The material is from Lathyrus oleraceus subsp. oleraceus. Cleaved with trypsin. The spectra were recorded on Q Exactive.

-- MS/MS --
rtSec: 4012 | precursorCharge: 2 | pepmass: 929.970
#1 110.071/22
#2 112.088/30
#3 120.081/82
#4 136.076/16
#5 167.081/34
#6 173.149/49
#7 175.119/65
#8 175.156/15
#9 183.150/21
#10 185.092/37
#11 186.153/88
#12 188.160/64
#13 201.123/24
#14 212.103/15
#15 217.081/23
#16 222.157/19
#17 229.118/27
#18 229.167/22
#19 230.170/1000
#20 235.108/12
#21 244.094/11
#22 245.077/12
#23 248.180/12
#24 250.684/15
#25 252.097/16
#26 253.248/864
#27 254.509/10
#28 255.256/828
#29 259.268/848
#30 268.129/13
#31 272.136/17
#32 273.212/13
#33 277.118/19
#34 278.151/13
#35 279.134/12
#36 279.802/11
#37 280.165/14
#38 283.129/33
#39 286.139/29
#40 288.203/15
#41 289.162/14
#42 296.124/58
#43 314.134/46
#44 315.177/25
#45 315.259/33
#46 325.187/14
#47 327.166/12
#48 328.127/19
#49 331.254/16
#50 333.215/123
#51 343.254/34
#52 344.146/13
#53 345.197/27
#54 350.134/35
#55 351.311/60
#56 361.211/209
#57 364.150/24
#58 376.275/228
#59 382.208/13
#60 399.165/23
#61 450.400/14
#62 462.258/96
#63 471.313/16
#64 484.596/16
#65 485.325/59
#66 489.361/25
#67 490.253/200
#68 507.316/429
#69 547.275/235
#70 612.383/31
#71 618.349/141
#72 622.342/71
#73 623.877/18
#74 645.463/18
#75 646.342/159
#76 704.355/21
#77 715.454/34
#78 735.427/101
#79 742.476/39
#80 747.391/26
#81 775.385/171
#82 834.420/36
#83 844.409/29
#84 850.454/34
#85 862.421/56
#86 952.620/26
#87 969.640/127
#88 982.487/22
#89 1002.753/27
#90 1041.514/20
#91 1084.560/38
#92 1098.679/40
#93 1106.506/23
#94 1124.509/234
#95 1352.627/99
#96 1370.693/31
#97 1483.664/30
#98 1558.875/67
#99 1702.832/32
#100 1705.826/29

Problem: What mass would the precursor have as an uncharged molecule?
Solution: Mass (neutral) 1857.925 Da, computed as (m/z − 1.00728) × 2.

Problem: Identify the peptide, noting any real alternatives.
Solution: {"[TMT6plex]-MEGVESFDIDMK[TMT6plex]": "99%"}

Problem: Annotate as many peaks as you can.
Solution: 120.081 -> imm F | 230.170 -> whole tag | 268.129 -> internal-EGV-H2O | 286.139 -> internal-EGV | 333.215 -> a1 | 344.146 -> internal-DID | 350.134 -> internal-SFD | 361.211 -> b1 | 364.150 -> internal-ESF | 376.275 -> y1 | 462.258 -> a2 | 490.253 -> b2 | 507.316 -> y2 | 547.275 -> b3 | 618.349 -> a4 | 622.342 -> y3 | 646.342 -> b4 | 735.427 -> y4 | 747.391 -> a5 | 775.385 -> b5 | 834.420 -> a6 | 844.409 -> b6-H2O | 850.454 -> y5 | 862.421 -> b6 | 1084.560 -> y7 | 1106.506 -> b8-H2O | 1124.509 -> b8 | 1352.627 -> b10 | 1483.664 -> b11

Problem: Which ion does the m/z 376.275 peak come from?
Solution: Peak at m/z 376.275, assigned y1: the last residue (K), charge 1+.

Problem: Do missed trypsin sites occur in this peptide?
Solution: None present.

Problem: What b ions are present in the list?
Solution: b1, b2, b3, b4, b5, b6, b8, b10 and b11.

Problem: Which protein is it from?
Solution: HMA domain-containing protein (KIW84_062927, A0A9D5A453, Pisum sativum), residues 28 to 39.